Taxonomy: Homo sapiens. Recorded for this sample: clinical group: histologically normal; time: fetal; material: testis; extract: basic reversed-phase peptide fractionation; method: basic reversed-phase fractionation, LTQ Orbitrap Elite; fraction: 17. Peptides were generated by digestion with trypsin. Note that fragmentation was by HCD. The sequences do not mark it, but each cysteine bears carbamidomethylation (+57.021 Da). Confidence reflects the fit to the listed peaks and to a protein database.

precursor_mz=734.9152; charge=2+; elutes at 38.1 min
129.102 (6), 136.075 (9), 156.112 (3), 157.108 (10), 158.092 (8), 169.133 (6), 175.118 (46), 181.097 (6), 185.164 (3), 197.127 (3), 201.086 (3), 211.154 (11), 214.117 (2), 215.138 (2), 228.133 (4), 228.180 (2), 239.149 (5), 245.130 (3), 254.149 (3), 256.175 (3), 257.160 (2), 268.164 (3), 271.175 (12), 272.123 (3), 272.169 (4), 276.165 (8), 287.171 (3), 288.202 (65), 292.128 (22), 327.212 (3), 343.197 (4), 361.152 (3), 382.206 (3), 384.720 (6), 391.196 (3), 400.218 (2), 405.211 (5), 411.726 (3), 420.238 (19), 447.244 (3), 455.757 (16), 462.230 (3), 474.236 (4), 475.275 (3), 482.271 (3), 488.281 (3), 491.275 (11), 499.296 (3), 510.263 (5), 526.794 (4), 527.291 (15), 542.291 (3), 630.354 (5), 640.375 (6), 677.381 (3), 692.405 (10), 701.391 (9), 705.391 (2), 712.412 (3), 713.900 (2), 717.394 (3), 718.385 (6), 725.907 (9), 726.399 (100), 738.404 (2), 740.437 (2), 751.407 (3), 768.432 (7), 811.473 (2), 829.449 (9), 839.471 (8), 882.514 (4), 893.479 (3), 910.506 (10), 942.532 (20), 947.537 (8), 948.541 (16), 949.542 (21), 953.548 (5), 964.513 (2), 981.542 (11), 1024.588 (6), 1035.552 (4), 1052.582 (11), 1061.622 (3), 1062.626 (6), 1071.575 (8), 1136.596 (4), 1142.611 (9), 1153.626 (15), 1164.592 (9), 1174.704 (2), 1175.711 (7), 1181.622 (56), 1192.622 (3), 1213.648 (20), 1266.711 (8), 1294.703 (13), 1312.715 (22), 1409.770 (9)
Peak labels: [(175.118, "y1 +R"), (288.202, "y2 +L"), (488.281, "y4 +AE"), (630.354, "y6 +AA"), (701.391, "y7 +A"), (829.449, "y8 +Q"), (942.532, "y9 +L"), (1071.575, "y10 +E"), (1142.611, "y11 +A"), (1213.648, "y12 +A"), (1312.715, "y13 +V"), (256.175, "b2 +RV"), (327.212, "b3 +A"), (527.291, "b5 +AE"), (640.375, "b6 +L"), (768.432, "b7 +Q"), (384.720, "b7^2+"), (839.471, "b8 +A"), (420.238, "b8^2+"), (910.506, "b9 +A"), (455.757, "b9^2+"), (981.542, "b10 +A"), (491.275, "b10^2+"), (1052.582, "b11 +A"), (526.794, "b11^2+"), (1181.622, "b12 +E"), (1294.703, "b13 +L"), (157.108, "y1-H2O"), (158.092, "y1-NH3"), (271.175, "y2-NH3"), (400.218, "y3-NH3"), (542.291, "y5-NH3"), (239.149, "b2-NH3"), (510.263, "b5-NH3"), (751.407, "b7-NH3"), (411.726, "b8-NH3^2+"), (893.479, "b9-NH3"), (447.244, "b9-NH3^2+"), (964.513, "b10-NH3"), (482.271, "b10-H2O^2+"), (1035.552, "b11-NH3"), (1164.592, "b12-NH3"), (228.180, "a2"), (499.296, "a5"), (740.437, "a7"), (811.473, "a8"), (882.514, "a9"), (953.548, "a10"), (1024.588, "a11"), (1153.626, "a12"), (1266.711, "a13"), (725.907, "p-H2O^2+"), (726.399, "p-NH3^2+"), (201.086, "internal-AE"), (214.117, "internal-AAA"), (272.123, "internal-AAE")]
Best hit: RVAAELQAAAAELR (0.99)
Modifications: none
Molecular formula: C62H109N21O20
Theoretical neutral mass: 1467.8158 Da
Share of listed intensity explained: 73%
Protein match: Muellerian-inhibiting factor (AMH, P03971)
Location: 378-391
Protein's organism: Homo sapiens
Observed mass: 1467.816 Da
Residues whose order the peaks leave open: none